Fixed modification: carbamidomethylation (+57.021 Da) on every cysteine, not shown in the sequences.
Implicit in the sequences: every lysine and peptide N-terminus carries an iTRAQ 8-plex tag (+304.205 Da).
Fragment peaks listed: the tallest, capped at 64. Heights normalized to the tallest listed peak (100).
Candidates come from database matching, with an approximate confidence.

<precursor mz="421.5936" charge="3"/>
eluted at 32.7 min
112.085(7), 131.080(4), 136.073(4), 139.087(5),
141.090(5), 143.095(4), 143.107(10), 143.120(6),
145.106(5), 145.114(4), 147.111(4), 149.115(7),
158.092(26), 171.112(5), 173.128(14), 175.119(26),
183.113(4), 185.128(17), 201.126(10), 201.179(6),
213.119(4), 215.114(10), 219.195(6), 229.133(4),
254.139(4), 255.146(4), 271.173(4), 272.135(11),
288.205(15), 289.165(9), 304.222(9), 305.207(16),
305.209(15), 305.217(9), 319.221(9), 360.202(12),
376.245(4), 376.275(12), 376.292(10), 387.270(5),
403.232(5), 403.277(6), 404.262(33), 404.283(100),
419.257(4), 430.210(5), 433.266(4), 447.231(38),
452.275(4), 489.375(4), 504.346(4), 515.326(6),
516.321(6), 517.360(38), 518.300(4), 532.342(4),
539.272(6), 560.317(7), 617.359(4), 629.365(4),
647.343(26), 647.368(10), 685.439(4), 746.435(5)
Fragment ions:
y1: 175.119
y3: 289.165
y4: 360.202
y5: 447.231
y6: 560.317
y7: 647.343
b1: 404.283
b2: 517.360
y1-NH3: 158.092
y2-NH3: 215.114
y3-NH3: 272.135
y5-NH3: 430.210
a1: 376.292
a2: 489.375
internal-SL-CO: 173.128
internal-SL-H2O: 183.113
internal-SL: 201.126
First choice: VLVSLSAGGR
Confidence: 0.99
Next best: none in contention
Elemental formula: C48[13C]7H99N16[15N]O16
Calculated monoisotopic mass: 1261.7661 Da
Error: -5.6 ppm
Cleavages seen: 8 of 9
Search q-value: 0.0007

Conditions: The sample was obtained from Felis catus. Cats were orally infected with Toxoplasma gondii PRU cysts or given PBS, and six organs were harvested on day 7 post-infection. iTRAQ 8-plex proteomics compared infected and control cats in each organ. The sample: time: 7 days post-infection. Enzyme: trypsin. Spectrometer: TripleTOF 5600.